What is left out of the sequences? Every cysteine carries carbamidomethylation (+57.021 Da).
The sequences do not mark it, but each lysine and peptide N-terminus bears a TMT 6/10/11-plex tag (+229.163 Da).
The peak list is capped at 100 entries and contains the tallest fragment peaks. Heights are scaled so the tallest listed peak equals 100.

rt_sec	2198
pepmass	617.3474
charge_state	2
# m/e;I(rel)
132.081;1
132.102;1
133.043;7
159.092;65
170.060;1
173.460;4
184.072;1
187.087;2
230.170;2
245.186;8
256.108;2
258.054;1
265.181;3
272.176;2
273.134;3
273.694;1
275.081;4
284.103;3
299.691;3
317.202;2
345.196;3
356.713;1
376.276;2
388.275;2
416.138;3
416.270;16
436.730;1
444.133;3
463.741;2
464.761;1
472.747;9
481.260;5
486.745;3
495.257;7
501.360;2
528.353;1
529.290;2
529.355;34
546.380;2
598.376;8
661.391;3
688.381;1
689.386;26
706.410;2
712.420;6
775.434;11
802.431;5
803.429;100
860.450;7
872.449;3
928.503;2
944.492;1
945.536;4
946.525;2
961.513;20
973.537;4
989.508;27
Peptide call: SVLCNWII [confident]
Modified residues: only the fixed ones; Calculated monoisotopic mass: 1232.6790 Da; Precursor error: +1.0 ppm; Protein: F-actin-capping protein subunit alpha-3 (CAPZA3, Q96KX2); Location: 292-299; Species: Homo sapiens; Order not fixed by the main ion series: none
Fragment assignments: y1 (132.102), imm. C(cam) (133.043), imm. W (159.092), whole tag (230.170), y2 (245.186), int CN (275.081), b1 (317.202), a2 (388.275), b2 (416.270), a3 (501.360), b3 (529.355), a4 (661.391), b4 (689.386), a5 (775.434), b5 (803.429), a6 (961.513), b6 (989.508)

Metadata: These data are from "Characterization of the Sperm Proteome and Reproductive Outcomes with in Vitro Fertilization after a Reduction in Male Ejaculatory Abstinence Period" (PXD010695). The sample is from Homo sapiens. The study asks why semen from a short ejaculatory abstinence gives better sperm quality and IVF outcomes. Normal men gave a semen sample after 3–7 days of abstinence and a second one after 1–3 hours, and sperm proteomes and protein lysine modifications were compared between the two abstinence periods. Experimental condition: material: sperm from semen; clinical group: normal. The proteins had been digested by trypsin. Fragmentation by HCD; spectra measured on Orbitrap Fusion.